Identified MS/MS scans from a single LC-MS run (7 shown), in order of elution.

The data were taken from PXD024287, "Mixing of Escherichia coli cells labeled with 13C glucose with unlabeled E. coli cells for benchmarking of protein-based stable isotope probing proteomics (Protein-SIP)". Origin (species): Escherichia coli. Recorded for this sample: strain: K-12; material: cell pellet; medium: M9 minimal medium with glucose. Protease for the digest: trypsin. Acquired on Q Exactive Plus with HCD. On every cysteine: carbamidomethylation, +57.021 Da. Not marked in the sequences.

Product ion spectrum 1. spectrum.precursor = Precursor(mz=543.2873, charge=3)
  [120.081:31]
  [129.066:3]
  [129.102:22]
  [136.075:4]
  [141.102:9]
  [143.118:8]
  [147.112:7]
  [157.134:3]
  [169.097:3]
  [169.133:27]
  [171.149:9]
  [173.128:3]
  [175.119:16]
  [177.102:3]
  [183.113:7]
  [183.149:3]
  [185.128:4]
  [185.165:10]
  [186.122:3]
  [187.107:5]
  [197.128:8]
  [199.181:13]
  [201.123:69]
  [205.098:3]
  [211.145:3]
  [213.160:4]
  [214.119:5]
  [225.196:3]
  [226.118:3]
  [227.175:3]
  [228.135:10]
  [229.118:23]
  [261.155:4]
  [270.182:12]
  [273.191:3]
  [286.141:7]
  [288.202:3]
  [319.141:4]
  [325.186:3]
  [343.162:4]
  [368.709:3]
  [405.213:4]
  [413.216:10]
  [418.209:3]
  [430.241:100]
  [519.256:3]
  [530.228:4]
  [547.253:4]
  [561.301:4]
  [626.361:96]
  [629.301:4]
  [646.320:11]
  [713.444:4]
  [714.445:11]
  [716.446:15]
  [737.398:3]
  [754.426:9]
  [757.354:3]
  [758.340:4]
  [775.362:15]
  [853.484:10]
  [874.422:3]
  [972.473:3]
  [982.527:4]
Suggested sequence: DLGFNVEVQPVPGTR
Reliability: high
Other contenders: nothing close
Monoisotopic mass: 1626.8366 Da | Intensity explained: 73% | Backbone bonds with an ion: 9 of 14 | Protein match: Acetylornithine deacetylase (argE, Q8X742) | Organism: Escherichia coli
Interpreted peaks:
  [120.081:31] [immonium F]
  [129.066:3] [?]
  [129.102:22] [?]
  [136.075:4] [?]
  [141.102:9] [?]
  [143.118:8] [?]
  [147.112:7] [?]
  [157.134:3] [?]
  [169.097:3] [?]
  [169.133:27] [int PV-CO]
  [171.149:9] [?]
  [173.128:3] [?]
  [175.119:16] [y1]
  [177.102:3] [int GF-CO]
  [183.113:7] [?]
  [183.149:3] [?]
  [185.128:4] [?]
  [185.165:10] [?]
  [186.122:3] [int NV-CO]
  [187.107:5] [?]
  [197.128:8] [int PV]
  [199.181:13] [?]
  [201.123:69] [a2]
  [205.098:3] [int GF]
  [211.145:3] [?]
  [213.160:4] [?]
  [214.119:5] [int NV]
  [225.196:3] [?]
  [226.118:3] [int QP]
  [227.175:3] [?]
  [228.135:10] [int VQ]
  [229.118:23] [b2]
  [261.155:4] [?]
  [270.182:12] [?]
  [273.191:3] [?]
  [286.141:7] [b3]
  [288.202:3] [?]
  [319.141:4] [int GFN]
  [325.186:3] [int VQP]
  [343.162:4] [int NVE]
  [368.709:3] [y7-H2O^2]
  [405.213:4] [?]
  [413.216:10] [y4-NH3]
  [418.209:3] [int GFNV]
  [430.241:100] [y4]
  [519.256:3] [a5]
  [530.228:4] [b5-NH3]
  [547.253:4] [b5]
  [561.301:4] [?]
  [626.361:96] [y6]
  [629.301:4] [b6-NH3]
  [646.320:11] [b6]
  [713.444:4] [?]
  [714.445:11] [?]
  [716.446:15] [?]
  [737.398:3] [y7-NH3]
  [754.426:9] [y7]
  [757.354:3] [b7-H2O]
  [758.340:4] [b7-NH3]
  [775.362:15] [b7]
  [853.484:10] [y8]
  [874.422:3] [b8]
  [972.473:3] [?]
  [982.527:4] [y9]

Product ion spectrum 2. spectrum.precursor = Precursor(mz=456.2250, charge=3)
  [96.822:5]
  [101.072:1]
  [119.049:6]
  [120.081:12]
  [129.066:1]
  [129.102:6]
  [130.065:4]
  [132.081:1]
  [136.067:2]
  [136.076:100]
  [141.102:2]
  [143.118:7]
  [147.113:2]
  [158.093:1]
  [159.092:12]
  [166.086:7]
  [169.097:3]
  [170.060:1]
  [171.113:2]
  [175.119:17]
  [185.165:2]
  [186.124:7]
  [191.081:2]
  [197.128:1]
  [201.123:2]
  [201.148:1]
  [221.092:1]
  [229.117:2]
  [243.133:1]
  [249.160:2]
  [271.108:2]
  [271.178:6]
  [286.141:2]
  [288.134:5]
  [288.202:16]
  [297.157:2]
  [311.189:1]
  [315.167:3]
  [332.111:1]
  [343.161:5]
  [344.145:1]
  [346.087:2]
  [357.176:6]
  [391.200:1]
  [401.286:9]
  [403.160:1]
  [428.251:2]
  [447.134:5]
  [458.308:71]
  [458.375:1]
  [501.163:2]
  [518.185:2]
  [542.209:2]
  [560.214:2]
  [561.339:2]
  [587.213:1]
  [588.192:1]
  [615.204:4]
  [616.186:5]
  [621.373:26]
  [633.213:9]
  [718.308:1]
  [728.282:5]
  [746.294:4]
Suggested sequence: WTDDDLYGIIR
Reliability: high
Other contenders: nothing close
Monoisotopic mass: 1365.6565 Da | Intensity explained: 75% | Backbone bonds with an ion: 9 of 10 | Protein match: Isoleucine--tRNA ligase (ileS, Q8XA49) | Organism: Escherichia coli
Interpreted peaks:
  [96.822:5] [?]
  [101.072:1] [?]
  [119.049:6] [?]
  [120.081:12] [?]
  [129.066:1] [?]
  [129.102:6] [?]
  [130.065:4] [?]
  [132.081:1] [?]
  [136.067:2] [?]
  [136.076:100] [immonium Y]
  [141.102:2] [?]
  [143.118:7] [int GI-CO]
  [147.113:2] [?]
  [158.093:1] [y1-NH3]
  [159.092:12] [immonium W]
  [166.086:7] [?]
  [169.097:3] [?]
  [170.060:1] [?]
  [171.113:2] [int GI]
  [175.119:17] [y1]
  [185.165:2] [?]
  [186.124:7] [?]
  [191.081:2] [?]
  [197.128:1] [?]
  [201.123:2] [int DL-CO]
  [201.148:1] [y3^2]
  [221.092:1] [int YG]
  [229.117:2] [int DL]
  [243.133:1] [?]
  [249.160:2] [?]
  [271.108:2] [?]
  [271.178:6] [y2-NH3]
  [286.141:2] [?]
  [288.134:5] [b2]
  [288.202:16] [y2]
  [297.157:2] [?]
  [311.189:1] [y5^2]
  [315.167:3] [?]
  [332.111:1] [int TDD]
  [343.161:5] [?]
  [344.145:1] [int DDL]
  [346.087:2] [int DDD]
  [357.176:6] [?]
  [391.200:1] [?]
  [401.286:9] [y3]
  [403.160:1] [b3]
  [428.251:2] [?]
  [447.134:5] [int TDDD]
  [458.308:71] [y4]
  [458.375:1] [?]
  [501.163:2] [?]
  [518.185:2] [b4]
  [542.209:2] [?]
  [560.214:2] [?]
  [561.339:2] [?]
  [587.213:1] [?]
  [588.192:1] [?]
  [615.204:4] [b5-H2O]
  [616.186:5] [?]
  [621.373:26] [y5]
  [633.213:9] [b5]
  [718.308:1] [a6]
  [728.282:5] [b6-H2O]
  [746.294:4] [b6]

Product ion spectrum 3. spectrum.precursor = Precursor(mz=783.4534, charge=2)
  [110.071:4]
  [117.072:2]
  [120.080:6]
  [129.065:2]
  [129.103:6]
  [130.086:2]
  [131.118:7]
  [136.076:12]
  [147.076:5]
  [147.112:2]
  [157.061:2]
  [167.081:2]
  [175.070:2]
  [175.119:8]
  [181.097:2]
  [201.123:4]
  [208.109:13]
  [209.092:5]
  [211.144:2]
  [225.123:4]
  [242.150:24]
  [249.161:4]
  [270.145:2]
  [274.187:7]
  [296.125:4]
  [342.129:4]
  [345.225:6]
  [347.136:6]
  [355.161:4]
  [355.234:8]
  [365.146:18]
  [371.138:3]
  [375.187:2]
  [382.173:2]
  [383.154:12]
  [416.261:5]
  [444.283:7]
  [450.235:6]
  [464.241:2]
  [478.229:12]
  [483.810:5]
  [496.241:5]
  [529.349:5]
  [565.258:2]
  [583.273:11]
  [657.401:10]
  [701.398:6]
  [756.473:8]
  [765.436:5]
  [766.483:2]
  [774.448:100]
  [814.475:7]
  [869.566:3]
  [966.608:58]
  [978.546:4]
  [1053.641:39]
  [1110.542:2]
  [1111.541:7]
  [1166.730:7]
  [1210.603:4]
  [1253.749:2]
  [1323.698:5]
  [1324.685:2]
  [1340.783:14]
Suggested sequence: QPSSLSPLVQLAGIR
Reliability: high
Other contenders: nothing close
Monoisotopic mass: 1564.8937 Da | Intensity explained: 69% | Backbone bonds with an ion: 12 of 14 | Protein match: Spermidine/putrescine import ATP-binding protein PotA (potA, P69876) | Organism: Escherichia coli
Interpreted peaks:
  [110.071:4] [?]
  [117.072:2] [?]
  [120.080:6] [?]
  [129.065:2] [int AG]
  [129.103:6] [?]
  [130.086:2] [?]
  [131.118:7] [?]
  [136.076:12] [?]
  [147.076:5] [int SS-CO]
  [147.112:2] [?]
  [157.061:2] [int SS-H2O]
  [167.081:2] [?]
  [175.070:2] [int SS]
  [175.119:8] [y1]
  [181.097:2] [?]
  [201.123:4] [int SL]
  [208.109:13] [b2-H2O]
  [209.092:5] [b2-NH3]
  [211.144:2] [int PL]
  [225.123:4] [?]
  [242.150:24] [int QL]
  [249.161:4] [?]
  [270.145:2] [?]
  [274.187:7] [?]
  [296.125:4] [b3-NH3]
  [342.129:4] [?]
  [345.225:6] [y3]
  [347.136:6] [?]
  [355.161:4] [?]
  [355.234:8] [int LAGI]
  [365.146:18] [?]
  [371.138:3] [?]
  [375.187:2] [int SSLS]
  [382.173:2] [b4-H2O]
  [383.154:12] [b4-NH3]
  [416.261:5] [y4]
  [444.283:7] [?]
  [450.235:6] [?]
  [464.241:2] [?]
  [478.229:12] [?]
  [483.810:5] [y9^2]
  [496.241:5] [b5-NH3]
  [529.349:5] [y5]
  [565.258:2] [?]
  [583.273:11] [b6-NH3]
  [657.401:10] [y6]
  [701.398:6] [?]
  [756.473:8] [y7]
  [765.436:5] [?]
  [766.483:2] [?]
  [774.448:100] [p-H2O^2]
  [814.475:7] [?]
  [869.566:3] [y8]
  [966.608:58] [y9]
  [978.546:4] [?]
  [1053.641:39] [y10]
  [1110.542:2] [?]
  [1111.541:7] [?]
  [1166.730:7] [y11]
  [1210.603:4] [?]
  [1253.749:2] [y12]
  [1323.698:5] [?]
  [1324.685:2] [?]
  [1340.783:14] [y13]

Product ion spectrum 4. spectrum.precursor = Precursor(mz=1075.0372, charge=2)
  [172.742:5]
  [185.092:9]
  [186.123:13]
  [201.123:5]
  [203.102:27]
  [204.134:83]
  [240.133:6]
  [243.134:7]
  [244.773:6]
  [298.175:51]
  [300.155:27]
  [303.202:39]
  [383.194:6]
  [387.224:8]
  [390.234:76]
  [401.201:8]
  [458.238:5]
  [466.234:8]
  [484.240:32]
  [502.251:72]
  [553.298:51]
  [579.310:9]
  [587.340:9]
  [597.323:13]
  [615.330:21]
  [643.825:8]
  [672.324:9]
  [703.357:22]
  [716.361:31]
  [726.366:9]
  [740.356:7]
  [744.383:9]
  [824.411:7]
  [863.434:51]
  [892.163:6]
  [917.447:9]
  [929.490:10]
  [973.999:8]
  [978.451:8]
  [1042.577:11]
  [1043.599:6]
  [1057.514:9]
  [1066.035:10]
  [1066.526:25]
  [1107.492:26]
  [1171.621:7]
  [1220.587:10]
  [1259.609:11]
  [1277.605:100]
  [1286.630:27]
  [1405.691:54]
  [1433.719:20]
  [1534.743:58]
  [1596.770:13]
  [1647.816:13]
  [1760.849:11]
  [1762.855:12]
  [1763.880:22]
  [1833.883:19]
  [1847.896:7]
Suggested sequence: TTIADIEKGLEDFYYSVGK
Reliability: high
Other contenders: nothing close
Monoisotopic mass: 2148.0627 Da | Intensity explained: 90% | Backbone bonds with an ion: 16 of 18 | Protein match: Outer membrane protein assembly factor BamA (bamA, P0A942) | Organism: Escherichia coli
Interpreted peaks:
  [172.742:5] [?]
  [185.092:9] [b2-H2O]
  [186.123:13] [y2-H2O]
  [201.123:5] [?]
  [203.102:27] [b2]
  [204.134:83] [y2]
  [240.133:6] [?]
  [243.134:7] [int IE]
  [244.773:6] [?]
  [298.175:51] [b3-H2O]
  [300.155:27] [int IAD]
  [303.202:39] [y3]
  [383.194:6] [?]
  [387.224:8] [b4]
  [390.234:76] [y4]
  [401.201:8] [int TIAD]
  [458.238:5] [?]
  [466.234:8] [?]
  [484.240:32] [b5-H2O]
  [502.251:72] [b5]
  [553.298:51] [y5]
  [579.310:9] [?]
  [587.340:9] [a6]
  [597.323:13] [b6-H2O]
  [615.330:21] [b6]
  [643.825:8] [b12^2]
  [672.324:9] [?]
  [703.357:22] [y12^2]
  [716.361:31] [y6]
  [726.366:9] [b7-H2O]
  [740.356:7] [?]
  [744.383:9] [b7]
  [824.411:7] [y14^2]
  [863.434:51] [y7]
  [892.163:6] [?]
  [917.447:9] [y16^2]
  [929.490:10] [b9]
  [973.999:8] [y17^2]
  [978.451:8] [y8]
  [1042.577:11] [b10]
  [1043.599:6] [?]
  [1057.514:9] [?]
  [1066.035:10] [p-H2O^2]
  [1066.526:25] [p-NH3^2]
  [1107.492:26] [y9]
  [1171.621:7] [b11]
  [1220.587:10] [y10]
  [1259.609:11] [y11-H2O]
  [1277.605:100] [y11]
  [1286.630:27] [b12]
  [1405.691:54] [y12]
  [1433.719:20] [b13]
  [1534.743:58] [y13]
  [1596.770:13] [b14]
  [1647.816:13] [y14]
  [1760.849:11] [?]
  [1762.855:12] [y15]
  [1763.880:22] [?]
  [1833.883:19] [y16]
  [1847.896:7] [?]

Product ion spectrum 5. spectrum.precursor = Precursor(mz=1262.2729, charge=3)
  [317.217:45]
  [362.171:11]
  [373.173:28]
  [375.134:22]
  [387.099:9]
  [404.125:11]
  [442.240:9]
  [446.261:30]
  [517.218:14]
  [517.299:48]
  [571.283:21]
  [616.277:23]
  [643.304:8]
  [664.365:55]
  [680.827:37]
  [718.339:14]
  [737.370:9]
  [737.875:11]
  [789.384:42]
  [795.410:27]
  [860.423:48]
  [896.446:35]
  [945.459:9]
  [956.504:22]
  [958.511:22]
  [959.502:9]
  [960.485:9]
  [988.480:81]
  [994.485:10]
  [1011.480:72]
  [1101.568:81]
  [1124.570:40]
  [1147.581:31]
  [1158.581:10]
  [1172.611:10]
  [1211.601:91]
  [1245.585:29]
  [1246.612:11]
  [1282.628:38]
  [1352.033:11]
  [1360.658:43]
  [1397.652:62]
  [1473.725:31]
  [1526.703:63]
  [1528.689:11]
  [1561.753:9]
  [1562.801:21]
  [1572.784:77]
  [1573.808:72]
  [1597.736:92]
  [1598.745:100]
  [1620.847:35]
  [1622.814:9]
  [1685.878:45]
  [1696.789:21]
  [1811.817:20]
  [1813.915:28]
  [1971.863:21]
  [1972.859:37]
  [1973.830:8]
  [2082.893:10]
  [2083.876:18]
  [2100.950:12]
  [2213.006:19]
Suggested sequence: GRVEEFAAQLGSDIVLQCDVAEDASIDTMFAELGK
Reliability: high
Other contenders: nothing close
Monoisotopic mass: 3783.7972 Da | Intensity explained: 79% | Backbone bonds with an ion: 28 of 34 | Protein match: Enoyl-[acyl-carrier-protein] reductase [NADH] FabI (fabI, P0AEK5) | Organism: Escherichia coli
Interpreted peaks:
  [317.217:45] [y3]
  [362.171:11] [?]
  [373.173:28] [int LGSD]
  [375.134:22] [int CDV]
  [387.099:9] [?]
  [404.125:11] [int QCD]
  [442.240:9] [b4]
  [446.261:30] [y4]
  [517.218:14] [?]
  [517.299:48] [y5]
  [571.283:21] [b5]
  [616.277:23] [?]
  [643.304:8] [?]
  [664.365:55] [y6]
  [680.827:37] [b13^2]
  [718.339:14] [b6]
  [737.370:9] [b14^2]
  [737.875:11] [b14^2+i]
  [789.384:42] [b7]
  [795.410:27] [y7]
  [860.423:48] [b8]
  [896.446:35] [y8]
  [945.459:9] [?]
  [956.504:22] [?]
  [958.511:22] [?]
  [959.502:9] [?]
  [960.485:9] [a9]
  [988.480:81] [b9]
  [994.485:10] [?]
  [1011.480:72] [y9]
  [1101.568:81] [b10]
  [1124.570:40] [y10]
  [1147.581:31] [?]
  [1158.581:10] [b11]
  [1172.611:10] [?]
  [1211.601:91] [y11]
  [1245.585:29] [?]
  [1246.612:11] [?]
  [1282.628:38] [y12]
  [1352.033:11] [?]
  [1360.658:43] [b13]
  [1397.652:62] [y13]
  [1473.725:31] [b14]
  [1526.703:63] [y14]
  [1528.689:11] [?]
  [1561.753:9] [?]
  [1562.801:21] [?]
  [1572.784:77] [b15]
  [1573.808:72] [?]
  [1597.736:92] [y15]
  [1598.745:100] [y30-H2O^2]
  [1620.847:35] [?]
  [1622.814:9] [?]
  [1685.878:45] [b16]
  [1696.789:21] [y16]
  [1811.817:20] [y17]
  [1813.915:28] [b17]
  [1971.863:21] [y18]
  [1972.859:37] [y18+i]
  [1973.830:8] [?]
  [2082.893:10] [y19-NH3]
  [2083.876:18] [?]
  [2100.950:12] [?]
  [2213.006:19] [y20]

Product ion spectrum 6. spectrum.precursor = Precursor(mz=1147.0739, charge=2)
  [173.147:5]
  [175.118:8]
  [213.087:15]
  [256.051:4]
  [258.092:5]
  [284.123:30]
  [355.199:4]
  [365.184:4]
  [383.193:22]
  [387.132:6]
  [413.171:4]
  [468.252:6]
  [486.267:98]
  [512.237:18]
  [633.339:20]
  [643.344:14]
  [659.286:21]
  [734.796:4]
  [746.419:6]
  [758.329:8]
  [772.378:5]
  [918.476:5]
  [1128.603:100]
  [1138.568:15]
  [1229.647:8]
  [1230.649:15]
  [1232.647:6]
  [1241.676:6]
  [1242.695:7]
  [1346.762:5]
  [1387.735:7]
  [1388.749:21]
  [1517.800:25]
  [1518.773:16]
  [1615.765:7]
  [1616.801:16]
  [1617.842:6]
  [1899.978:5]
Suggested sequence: ETYPDAVEFLPLGDLFPGANK
Reliability: fairly high
Other contenders: nothing close
Monoisotopic mass: 2292.1314 Da | Intensity explained: 71% | Backbone bonds with an ion: 9 of 20 | Protein match: Ribosomal RNA small subunit methyltransferase F (rsmF, Q8XCL9) | Organism: Escherichia coli
Interpreted peaks:
  [173.147:5] [?]
  [175.118:8] [?]
  [213.087:15] [b2-H2O]
  [256.051:4] [?]
  [258.092:5] [?]
  [284.123:30] [int PDA]
  [355.199:4] [?]
  [365.184:4] [?]
  [383.193:22] [int PDAV]
  [387.132:6] [?]
  [413.171:4] [?]
  [468.252:6] [?]
  [486.267:98] [y5]
  [512.237:18] [int PDAVE]
  [633.339:20] [y6]
  [643.344:14] [int PLGDLF]
  [659.286:21] [?]
  [734.796:4] [?]
  [746.419:6] [y7]
  [758.329:8] [b7-H2O]
  [772.378:5] [?]
  [918.476:5] [y9]
  [1128.603:100] [y11]
  [1138.568:15] [p-NH3^2]
  [1229.647:8] [?]
  [1230.649:15] [?]
  [1232.647:6] [?]
  [1241.676:6] [y12]
  [1242.695:7] [?]
  [1346.762:5] [?]
  [1387.735:7] [?]
  [1388.749:21] [y13]
  [1517.800:25] [y14]
  [1518.773:16] [?]
  [1615.765:7] [?]
  [1616.801:16] [?]
  [1617.842:6] [?]
  [1899.978:5] [y18]

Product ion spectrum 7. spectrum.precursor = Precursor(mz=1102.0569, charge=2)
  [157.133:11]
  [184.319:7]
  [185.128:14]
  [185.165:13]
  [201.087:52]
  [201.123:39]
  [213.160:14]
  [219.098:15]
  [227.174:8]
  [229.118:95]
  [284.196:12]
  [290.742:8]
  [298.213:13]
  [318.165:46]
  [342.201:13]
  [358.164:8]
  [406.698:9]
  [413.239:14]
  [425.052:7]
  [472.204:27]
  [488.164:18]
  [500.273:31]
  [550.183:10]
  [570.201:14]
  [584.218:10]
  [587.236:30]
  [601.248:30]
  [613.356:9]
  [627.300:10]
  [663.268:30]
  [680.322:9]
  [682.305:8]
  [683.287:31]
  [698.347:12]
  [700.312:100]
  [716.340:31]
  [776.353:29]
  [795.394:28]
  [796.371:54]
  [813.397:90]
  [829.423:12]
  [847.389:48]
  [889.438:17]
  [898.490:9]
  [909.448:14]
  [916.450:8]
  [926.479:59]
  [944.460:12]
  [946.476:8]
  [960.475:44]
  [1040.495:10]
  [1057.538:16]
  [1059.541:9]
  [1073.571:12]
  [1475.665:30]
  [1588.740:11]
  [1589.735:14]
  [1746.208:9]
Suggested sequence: IDNEEVLIMSESDILAIVEA
Reliability: high
Other contenders: nothing close
Monoisotopic mass: 2202.0977 Da | Intensity explained: 69% | Backbone bonds with an ion: 12 of 19 | Protein match: Co-chaperonin GroES (groES, P0A6G1) | Organism: Escherichia coli
Interpreted peaks:
  [157.133:11] [int LA-CO]
  [184.319:7] [?]
  [185.128:14] [int LA]
  [185.165:13] [int VL-CO]
  [201.087:52] [y2-H2O]
  [201.123:39] [a2]
  [213.160:14] [int VL]
  [219.098:15] [y2]
  [227.174:8] [int LI]
  [229.118:95] [b2]
  [284.196:12] [int AIV]
  [290.742:8] [?]
  [298.213:13] [int ILA]
  [318.165:46] [y3]
  [342.201:13] [int EVL]
  [358.164:8] [int EEV]
  [406.698:9] [?]
  [413.239:14] [y4-H2O]
  [425.052:7] [?]
  [472.204:27] [b4]
  [488.164:18] [int DNEE]
  [500.273:31] [?]
  [550.183:10] [?]
  [570.201:14] [?]
  [584.218:10] [b5-NH3]
  [587.236:30] [?]
  [601.248:30] [b5]
  [613.356:9] [?]
  [627.300:10] [?]
  [663.268:30] [?]
  [680.322:9] [?]
  [682.305:8] [b6-H2O]
  [683.287:31] [b6-NH3]
  [698.347:12] [?]
  [700.312:100] [b6]
  [716.340:31] [?]
  [776.353:29] [?]
  [795.394:28] [b7-H2O]
  [796.371:54] [b7-NH3]
  [813.397:90] [b7]
  [829.423:12] [?]
  [847.389:48] [?]
  [889.438:17] [?]
  [898.490:9] [a8]
  [909.448:14] [b8-NH3]
  [916.450:8] [?]
  [926.479:59] [b8]
  [944.460:12] [?]
  [946.476:8] [?]
  [960.475:44] [?]
  [1040.495:10] [b9-NH3]
  [1057.538:16] [b9]
  [1059.541:9] [y10]
  [1073.571:12] [?]
  [1475.665:30] [b13]
  [1588.740:11] [b14]
  [1589.735:14] [b14+i]
  [1746.208:9] [?]